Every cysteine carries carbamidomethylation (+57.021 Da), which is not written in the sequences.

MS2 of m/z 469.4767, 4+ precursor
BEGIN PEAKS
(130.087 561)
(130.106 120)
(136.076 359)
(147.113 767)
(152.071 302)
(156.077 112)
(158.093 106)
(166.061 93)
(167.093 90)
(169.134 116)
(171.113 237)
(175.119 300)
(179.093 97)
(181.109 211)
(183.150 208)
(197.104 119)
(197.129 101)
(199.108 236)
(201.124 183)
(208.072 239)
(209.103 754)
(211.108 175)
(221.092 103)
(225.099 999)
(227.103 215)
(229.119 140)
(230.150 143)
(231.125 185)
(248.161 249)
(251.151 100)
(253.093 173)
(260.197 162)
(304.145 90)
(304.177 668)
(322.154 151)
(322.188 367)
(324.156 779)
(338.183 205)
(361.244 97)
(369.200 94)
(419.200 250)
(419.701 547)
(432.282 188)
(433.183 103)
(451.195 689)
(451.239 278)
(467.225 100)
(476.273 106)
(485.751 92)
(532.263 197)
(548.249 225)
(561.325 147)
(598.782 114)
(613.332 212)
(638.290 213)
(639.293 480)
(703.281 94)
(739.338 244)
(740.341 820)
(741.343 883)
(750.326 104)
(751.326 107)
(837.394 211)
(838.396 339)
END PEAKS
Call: SHPEPIEDNDKHDTIK (confidence 98%)
Molecular formula: C79H123N23O30 | Monoisotopic mass: 1873.8806 Da | Matched intensity: 31% | Cleavages seen: 10 of 15 | Order taken from the database: S1-H2, I6-D8, N9-K11
Matched peaks:
BEGIN PEAKS
(130.087 561) [y1-NH3+]
(130.106 120) [?]
(136.076 359) [?]
(147.113 767) [y1+]
(152.071 302) [?]
(156.077 112) [?]
(158.093 106) [?]
(166.061 93) [?]
(167.093 90) [?]
(169.134 116) [?]
(171.113 237) [?]
(175.119 300) [?]
(179.093 97) [?]
(181.109 211) [?]
(183.150 208) [?]
(197.104 119) [a2+]
(197.129 101) [?]
(199.108 236) [?]
(201.124 183) [?]
(208.072 239) [?]
(209.103 754) [?]
(211.108 175) [?]
(221.092 103) [?]
(225.099 999) [b2+]
(227.103 215) [?]
(229.119 140) [?]
(230.150 143) [?]
(231.125 185) [?]
(248.161 249) [?]
(251.151 100) [?]
(253.093 173) [?]
(260.197 162) [y2+]
(304.145 90) [b3-H2O+]
(304.177 668) [?]
(322.154 151) [b3+]
(322.188 367) [?]
(324.156 779) [PEP internal]
(338.183 205) [?]
(361.244 97) [y3+]
(369.200 94) [?]
(419.200 250) [?]
(419.701 547) [?]
(432.282 188) [?]
(433.183 103) [b4-H2O+]
(451.195 689) [b4+]
(451.239 278) [?]
(467.225 100) [HDTI internal]
(476.273 106) [y4+]
(485.751 92) [y8++]
(532.263 197) [?]
(548.249 225) [b5+]
(561.325 147) [?]
(598.782 114) [y10-H2O++]
(613.332 212) [y5+]
(638.290 213) [?]
(639.293 480) [?]
(703.281 94) [?]
(739.338 244) [?]
(740.341 820) [?]
(741.343 883) [?]
(750.326 104) [?]
(751.326 107) [?]
(837.394 211) [?]
(838.396 339) [?]
END PEAKS

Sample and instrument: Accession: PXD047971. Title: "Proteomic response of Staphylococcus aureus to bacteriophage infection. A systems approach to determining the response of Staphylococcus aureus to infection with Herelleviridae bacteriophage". Sample origin: Staphylococcus aureus. Sample details: strain: SA191REV (sequence type 239); material: cells; medium: LB. Protein cleavage by trypsin. What were the spectra measured on? Q Exactive HF.